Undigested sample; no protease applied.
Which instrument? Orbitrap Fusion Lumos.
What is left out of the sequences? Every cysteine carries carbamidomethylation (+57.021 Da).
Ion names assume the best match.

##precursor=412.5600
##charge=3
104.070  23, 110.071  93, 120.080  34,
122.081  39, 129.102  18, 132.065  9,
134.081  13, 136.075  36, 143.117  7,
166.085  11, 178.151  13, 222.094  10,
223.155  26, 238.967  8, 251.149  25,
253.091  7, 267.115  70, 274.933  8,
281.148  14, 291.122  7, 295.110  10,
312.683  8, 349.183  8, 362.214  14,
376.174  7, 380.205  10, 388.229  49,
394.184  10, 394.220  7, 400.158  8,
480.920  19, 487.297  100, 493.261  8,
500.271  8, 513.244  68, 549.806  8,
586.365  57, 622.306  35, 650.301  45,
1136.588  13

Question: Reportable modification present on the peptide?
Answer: No, there is none to report.

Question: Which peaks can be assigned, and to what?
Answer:
388.229 y3 +NRV
487.297 y4 +V
586.365 y5 +V
362.214 y6^2 +H
493.261 y8^2 +FD
549.806 y9^2 +L
251.149 b2 +HL
513.244 b4 +FD
650.301 b5 +H
380.205 b3-18
223.155 a2
622.306 a5
253.091 int(DH)
400.158 int(FDH)
110.071 H immonium
120.080 F immonium

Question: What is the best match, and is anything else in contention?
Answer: HLFDHVVNRV (high, 99%)